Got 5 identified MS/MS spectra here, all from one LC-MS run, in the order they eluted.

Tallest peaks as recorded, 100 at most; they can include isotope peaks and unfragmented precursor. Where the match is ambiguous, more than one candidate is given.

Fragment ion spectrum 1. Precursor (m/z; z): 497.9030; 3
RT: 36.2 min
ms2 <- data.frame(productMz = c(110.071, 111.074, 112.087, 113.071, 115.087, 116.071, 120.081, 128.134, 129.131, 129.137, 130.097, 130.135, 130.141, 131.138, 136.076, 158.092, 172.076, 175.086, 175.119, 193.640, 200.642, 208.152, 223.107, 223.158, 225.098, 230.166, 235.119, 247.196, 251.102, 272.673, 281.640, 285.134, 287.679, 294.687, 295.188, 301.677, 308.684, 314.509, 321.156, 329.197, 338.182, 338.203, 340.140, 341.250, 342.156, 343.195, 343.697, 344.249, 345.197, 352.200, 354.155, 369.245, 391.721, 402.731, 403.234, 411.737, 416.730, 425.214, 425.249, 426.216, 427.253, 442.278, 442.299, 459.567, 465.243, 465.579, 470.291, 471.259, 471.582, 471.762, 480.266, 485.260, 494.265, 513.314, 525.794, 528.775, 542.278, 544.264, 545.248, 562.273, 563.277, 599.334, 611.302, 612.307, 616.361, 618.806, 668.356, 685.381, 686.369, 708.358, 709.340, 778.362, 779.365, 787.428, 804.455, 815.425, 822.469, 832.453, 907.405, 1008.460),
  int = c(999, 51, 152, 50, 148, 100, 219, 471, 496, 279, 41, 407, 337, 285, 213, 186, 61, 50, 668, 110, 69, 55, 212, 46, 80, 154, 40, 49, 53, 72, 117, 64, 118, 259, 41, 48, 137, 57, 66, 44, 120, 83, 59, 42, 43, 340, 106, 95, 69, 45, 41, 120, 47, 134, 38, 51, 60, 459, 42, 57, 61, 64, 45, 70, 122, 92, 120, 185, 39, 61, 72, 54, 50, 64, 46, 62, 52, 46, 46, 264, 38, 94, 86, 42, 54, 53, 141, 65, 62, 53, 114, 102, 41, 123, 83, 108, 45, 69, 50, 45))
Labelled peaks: y(1)+ = 175.119; y(2)+ = 338.182; y(3)+ = 425.214; y(4)+ = 562.273; y(4)++ = 281.640; y(5)+ = 709.340; b(1)++ = 193.640; b(3)+ = 616.361; b(3)++ = 308.684; y(1)-NH3+ = 158.092; y(2)-NH3+ = 321.156; y(4)-H2O+ = 544.264; y(4)-NH3+ = 545.248; y(6)-H3PO4+ = 778.362; y(7)-H3PO4+ = 907.405; y(8)-H3PO4+ = 1008.460; b(2)-NH3+ = 470.291; b(3)-NH3+ = 599.334; b(4)-H3PO4+ = 685.381; b(4)-H3PO4++ = 343.195; b(5)-H3PO4+ = 832.453; b(5)-H3PO4++ = 416.730; b(6)-H3PO4++ = 485.260; b(7)-H3PO4++ = 528.775; prec-H3PO4+++ = 465.243; internal-SY-CO = 223.107; internal-HS = 225.098; internal-SY = 251.102; internal-FH = 285.134; imm(H) = 110.071; imm(R-NH3) = 112.087; imm(F) = 120.081; imm(Y) = 136.076; reporter = 128.134; reporter = 129.131; reporter = 129.137; reporter = 130.135; reporter = 130.141; reporter = 131.138; imm(H) M+1 = 111.074; b(4)-H3PO4++ M+1 = 343.697; y(3)+ M+1 = 426.216; prec-H3PO4+++ M+1 = 465.579; y(4)+ M+1 = 563.277; y(6)-H3PO4+ M+1 = 779.365
Top hit: [TMT6plex]-RTES[Phospho]FHSYR
ID confidence: secure
Cleavages seen: 7 of 8 | Organism: Homo sapiens | Stretches of unproven order: T2-E3

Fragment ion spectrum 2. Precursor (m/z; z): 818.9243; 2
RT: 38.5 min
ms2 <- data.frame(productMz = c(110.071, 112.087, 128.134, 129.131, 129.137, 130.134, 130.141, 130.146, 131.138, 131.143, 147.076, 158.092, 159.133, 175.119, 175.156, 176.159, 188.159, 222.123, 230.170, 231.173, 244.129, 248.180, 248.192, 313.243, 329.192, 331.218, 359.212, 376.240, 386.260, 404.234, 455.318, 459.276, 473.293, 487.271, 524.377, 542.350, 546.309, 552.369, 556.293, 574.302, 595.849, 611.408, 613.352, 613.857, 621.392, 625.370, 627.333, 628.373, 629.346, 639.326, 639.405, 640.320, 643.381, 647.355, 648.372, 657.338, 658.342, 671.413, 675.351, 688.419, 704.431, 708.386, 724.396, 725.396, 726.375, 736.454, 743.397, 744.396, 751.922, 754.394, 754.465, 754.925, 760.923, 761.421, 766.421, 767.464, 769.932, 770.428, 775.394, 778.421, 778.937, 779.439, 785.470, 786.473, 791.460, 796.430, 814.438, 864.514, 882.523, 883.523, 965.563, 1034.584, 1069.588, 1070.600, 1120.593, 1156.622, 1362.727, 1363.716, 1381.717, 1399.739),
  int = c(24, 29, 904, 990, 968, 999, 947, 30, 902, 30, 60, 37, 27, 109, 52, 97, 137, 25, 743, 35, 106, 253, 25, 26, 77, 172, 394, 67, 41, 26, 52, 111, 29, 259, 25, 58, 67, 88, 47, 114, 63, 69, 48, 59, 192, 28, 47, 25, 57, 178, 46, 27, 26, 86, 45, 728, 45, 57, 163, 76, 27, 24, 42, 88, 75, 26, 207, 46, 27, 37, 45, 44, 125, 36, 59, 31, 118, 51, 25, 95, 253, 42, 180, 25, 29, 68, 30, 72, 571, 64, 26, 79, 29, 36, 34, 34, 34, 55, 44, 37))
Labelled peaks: y(1)+ = 147.076; y(2)+ = 244.129; y(4)+ = 688.419; y(5)+ = 785.470; y(6)+ = 882.523; b(1)+ = 359.212; b(2)+ = 487.271; b(3)+ = 574.302; y(5)-H2O+ = 767.464; y(6)-H2O+ = 864.514; y(7)-H3PO4+ = 965.563; b(3)-H2O+ = 556.293; b(4)-H3PO4+ = 657.338; b(5)-H3PO4+ = 754.394; b(8)-H3PO4++ = 648.372; a(1)+ = 331.218; a(2)+ = 459.276; a(3)+ = 546.309; prec-H3PO4++ = 769.932; internal-PK[TMT6plex]S = 542.350; internal-PPK[TMT6plex] = 552.369; internal-PPK[TMT6plex]S = 639.405; internal-PPK[TMT6plex]SP = 736.454; cleaved tag = 230.170; reporter = 128.134; reporter = 129.131; reporter = 129.137; reporter = 130.134; reporter = 130.141; reporter = 130.146; reporter = 131.138; reporter = 131.143; cleaved tag M+1 = 231.173; b(4)-H3PO4+ M+1 = 658.342; prec-H3PO4++ M+1 = 770.428; y(5)+ M+1 = 786.473; y(6)+ M+1 = 883.523
Top hit: [TMT6plex]-EQST[Phospho]PPK[TMT6plex]SPQ
ID confidence: probable
Cleavages seen: 8 of 9 | Organism: Homo sapiens | Stretches of unproven order: K7-S8

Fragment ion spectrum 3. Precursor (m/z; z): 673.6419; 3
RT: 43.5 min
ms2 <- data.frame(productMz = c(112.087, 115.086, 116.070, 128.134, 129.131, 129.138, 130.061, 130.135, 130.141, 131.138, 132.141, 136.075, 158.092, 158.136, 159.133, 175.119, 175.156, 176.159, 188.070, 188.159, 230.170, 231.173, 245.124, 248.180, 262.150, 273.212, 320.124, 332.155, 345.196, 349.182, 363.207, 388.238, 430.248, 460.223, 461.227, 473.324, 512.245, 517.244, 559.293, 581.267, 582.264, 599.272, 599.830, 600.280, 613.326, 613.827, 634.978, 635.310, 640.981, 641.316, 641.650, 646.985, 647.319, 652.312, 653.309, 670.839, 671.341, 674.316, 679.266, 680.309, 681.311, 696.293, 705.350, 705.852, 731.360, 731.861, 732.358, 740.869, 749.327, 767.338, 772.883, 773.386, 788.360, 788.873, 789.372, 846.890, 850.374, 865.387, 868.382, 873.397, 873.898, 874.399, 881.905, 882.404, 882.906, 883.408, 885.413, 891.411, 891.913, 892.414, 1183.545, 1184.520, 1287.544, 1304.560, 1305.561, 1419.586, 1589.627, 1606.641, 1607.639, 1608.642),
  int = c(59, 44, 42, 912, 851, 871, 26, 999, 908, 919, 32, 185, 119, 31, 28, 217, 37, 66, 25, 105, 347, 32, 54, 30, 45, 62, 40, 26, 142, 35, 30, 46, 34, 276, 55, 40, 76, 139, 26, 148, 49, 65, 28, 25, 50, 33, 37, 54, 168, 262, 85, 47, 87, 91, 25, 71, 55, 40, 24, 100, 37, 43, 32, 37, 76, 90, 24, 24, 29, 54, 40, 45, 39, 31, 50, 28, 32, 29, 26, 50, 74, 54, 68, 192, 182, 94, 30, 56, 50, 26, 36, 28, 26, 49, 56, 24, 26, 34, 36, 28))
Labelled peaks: y(1)+ = 175.119; y(2)+ = 262.150; y(3)+ = 349.182; y(4)+ = 512.245; b(1)+ = 345.196; b(2)+ = 460.223; b(3)+ = 517.244; b(4)+ = 680.309; b(5)+ = 767.338; b(6)+ = 868.382; b(7)++ = 613.326; b(8)++ = 670.839; y(1)-NH3+ = 158.092; y(2)-NH3+ = 245.124; y(3)-NH3+ = 332.155; y(5)-H3PO4+ = 581.267; y(6)-H3PO4+ = 696.293; y(11)-H3PO4++ = 731.360; y(12)-H3PO4++ = 788.873; b(5)-H2O+ = 749.327; b(6)-H2O+ = 850.374; b(9)-H3PO4++ = 705.350; a(4)+ = 652.312; prec-H3PO4+++ = 640.981; imm(R-NH3) = 112.087; imm(Y) = 136.075; cleaved tag = 230.170; reporter = 128.134; reporter = 129.131; reporter = 129.138; reporter = 130.135; reporter = 130.141; reporter = 131.138; reporter M+1 = 132.141; cleaved tag M+1 = 231.173; b(2)+ M+1 = 461.227; b(7)++ M+1 = 613.827; prec-H3PO4+++ M+1 = 641.316; prec-H3PO4+++ M+2 = 641.650; b(8)++ M+1 = 671.341; b(4)+ M+1 = 681.311; b(9)-H3PO4++ M+1 = 705.852; y(11)-H3PO4++ M+1 = 731.861; y(11)-H3PO4++ M+2 = 732.358; y(12)-H3PO4++ M+1 = 789.372
Top hit: [TMT6plex]-DDGYSTK[TMT6plex]DS[Phospho]YSSR
ID confidence: secure
Cleavages seen: 12 of 12 | Stretches of unproven order: none

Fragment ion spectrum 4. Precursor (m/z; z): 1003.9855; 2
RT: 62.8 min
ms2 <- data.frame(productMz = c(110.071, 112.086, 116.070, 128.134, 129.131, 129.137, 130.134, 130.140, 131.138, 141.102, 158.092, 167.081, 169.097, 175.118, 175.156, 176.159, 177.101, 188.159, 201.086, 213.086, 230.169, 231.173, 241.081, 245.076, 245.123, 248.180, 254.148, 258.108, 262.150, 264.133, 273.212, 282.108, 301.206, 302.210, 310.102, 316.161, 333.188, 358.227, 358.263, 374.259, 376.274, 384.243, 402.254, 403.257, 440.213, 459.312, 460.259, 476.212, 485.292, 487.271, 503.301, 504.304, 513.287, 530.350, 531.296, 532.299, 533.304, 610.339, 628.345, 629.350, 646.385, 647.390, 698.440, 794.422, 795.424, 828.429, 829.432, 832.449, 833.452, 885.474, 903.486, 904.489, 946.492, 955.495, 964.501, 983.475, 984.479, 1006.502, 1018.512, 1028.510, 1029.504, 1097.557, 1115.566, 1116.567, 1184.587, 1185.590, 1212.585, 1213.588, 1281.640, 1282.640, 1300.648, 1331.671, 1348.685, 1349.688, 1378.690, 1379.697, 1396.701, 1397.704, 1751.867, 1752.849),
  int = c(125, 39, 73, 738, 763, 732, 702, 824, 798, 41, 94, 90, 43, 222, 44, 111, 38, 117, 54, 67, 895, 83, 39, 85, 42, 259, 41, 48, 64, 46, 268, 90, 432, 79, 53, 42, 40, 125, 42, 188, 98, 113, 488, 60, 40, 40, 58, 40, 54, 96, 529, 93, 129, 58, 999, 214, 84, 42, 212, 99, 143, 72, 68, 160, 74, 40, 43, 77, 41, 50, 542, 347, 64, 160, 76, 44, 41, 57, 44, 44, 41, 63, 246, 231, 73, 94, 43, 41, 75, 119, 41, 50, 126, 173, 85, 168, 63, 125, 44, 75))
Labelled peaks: y(1)+ = 175.118; y(2)+ = 262.150; y(3)+ = 333.188; y(6)+ = 646.385; y(8)+ = 832.449; y(9)+ = 903.486; y(10)+ = 1018.512; y(11)+ = 1115.566; b(1)+ = 301.206; b(2)+ = 402.254; b(3)+ = 531.296; b(4)+ = 628.345; y(1)-NH3+ = 158.092; y(2)-NH3+ = 245.123; y(3)-NH3+ = 316.161; y(9)-H2O+ = 885.474; y(11)-H2O+ = 1097.557; y(12)-H3PO4+ = 1184.587; y(13)-H3PO4+ = 1281.640; y(14)-H3PO4+ = 1378.690; b(2)-H2O+ = 384.243; b(3)-H2O+ = 513.287; b(4)-H2O+ = 610.339; b(6)-H3PO4+ = 794.422; b(8)-H3PO4+ = 1006.502; a(1)+ = 273.212; a(2)+ = 374.259; a(3)+ = 503.301; internal-PD = 213.086; internal-AGE = 258.108; imm(R-NH3) = 112.086; cleaved tag = 230.169; reporter = 128.134; reporter = 129.131; reporter = 129.137; reporter = 130.134; reporter = 130.140; reporter = 131.138; cleaved tag M+1 = 231.173; b(1)+ M+1 = 302.210; b(2)+ M+1 = 403.257; a(3)+ M+1 = 504.304; b(3)+ M+1 = 532.299; b(3)+ M+2 = 533.304; b(4)+ M+1 = 629.350; y(6)+ M+1 = 647.390; b(6)-H3PO4+ M+1 = 795.424; y(8)+ M+1 = 833.452; y(9)+ M+1 = 904.489; y(11)+ M+1 = 1116.567; y(12)-H3PO4+ M+1 = 1185.590
Top hit: [TMT6plex]-ATEPPS[Phospho]PDAGELSLASR
ID confidence: secure
Cleavages seen: 12 of 16 | Organism: Homo sapiens | Stretches of unproven order: P5-S6, G10-E11, L12-L14

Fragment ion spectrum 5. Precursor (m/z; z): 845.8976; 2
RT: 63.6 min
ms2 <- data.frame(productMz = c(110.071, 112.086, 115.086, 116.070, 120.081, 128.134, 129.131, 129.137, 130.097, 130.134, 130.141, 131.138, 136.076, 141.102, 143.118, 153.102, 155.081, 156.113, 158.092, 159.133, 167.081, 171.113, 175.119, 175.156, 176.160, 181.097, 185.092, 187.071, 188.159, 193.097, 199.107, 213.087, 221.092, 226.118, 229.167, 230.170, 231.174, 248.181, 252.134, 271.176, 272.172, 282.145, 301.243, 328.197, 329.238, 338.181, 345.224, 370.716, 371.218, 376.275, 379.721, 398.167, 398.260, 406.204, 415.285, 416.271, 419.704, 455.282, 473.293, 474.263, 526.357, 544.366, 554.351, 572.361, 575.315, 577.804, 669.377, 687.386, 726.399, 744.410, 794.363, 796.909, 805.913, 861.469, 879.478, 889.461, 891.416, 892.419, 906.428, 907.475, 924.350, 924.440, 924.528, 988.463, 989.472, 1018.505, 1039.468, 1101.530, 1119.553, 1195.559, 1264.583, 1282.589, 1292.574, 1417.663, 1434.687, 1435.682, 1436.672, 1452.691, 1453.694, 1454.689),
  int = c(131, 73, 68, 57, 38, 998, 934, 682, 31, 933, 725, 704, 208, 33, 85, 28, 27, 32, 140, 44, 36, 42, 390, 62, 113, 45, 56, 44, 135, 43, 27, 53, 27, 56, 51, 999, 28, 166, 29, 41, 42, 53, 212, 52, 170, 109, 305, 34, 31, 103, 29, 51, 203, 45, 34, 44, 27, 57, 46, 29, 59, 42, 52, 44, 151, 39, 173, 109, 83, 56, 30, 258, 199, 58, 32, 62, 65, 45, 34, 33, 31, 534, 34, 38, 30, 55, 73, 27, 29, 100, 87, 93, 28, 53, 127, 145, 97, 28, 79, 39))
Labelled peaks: y(1)+ = 175.119; y(3)+ = 345.224; y(4)+ = 474.263; y(5)+ = 575.315; y(8)+ = 924.440; y(9)+ = 1039.468; y(11)+ = 1195.559; b(1)+ = 329.238; y(1)-NH3+ = 158.092; y(2)-NH3+ = 271.176; y(3)-NH3+ = 328.197; y(8)-H2O+ = 906.428; y(12)-H3PO4+ = 1264.583; b(2)-H3PO4+ = 398.260; b(3)-H3PO4+ = 455.282; b(4)-H3PO4+ = 554.351; b(5)-H3PO4+ = 669.377; b(6)-H3PO4+ = 726.399; b(7)-H3PO4+ = 889.461; b(8)-H3PO4+ = 1018.505; b(9)-H3PO4+ = 1119.553; a(1)+ = 301.243; prec-H3PO4++ = 796.909; internal-GI-CO = 143.118; internal-GI = 171.113; internal-EG = 187.071; internal-GY-CO = 193.097; internal-GY = 221.092; imm(R-NH3) = 112.086; imm(Y) = 136.076; cleaved tag = 230.170; reporter = 128.134; reporter = 129.131; reporter = 129.137; reporter = 130.134; reporter = 130.141; reporter = 131.138; cleaved tag M+1 = 231.174
Top hit: [TMT6plex]-VS[Phospho]GVDGYETEGIR
ID confidence: secure
Cleavages seen: 8 of 12 | Organism: Homo sapiens | Stretches of unproven order: G3-V4, G6-E8, G11-I12

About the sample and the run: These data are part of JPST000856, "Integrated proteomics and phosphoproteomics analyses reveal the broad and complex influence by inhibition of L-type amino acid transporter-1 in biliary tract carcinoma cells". Biological source: Homo sapiens. Sample conditions: strain: KKU-213; material: biliary tract cancer cells; extract: IMAC phosphopeptide enrichment. Digested with trypsin. The experiment used Q Exactive as its mass spectrometer.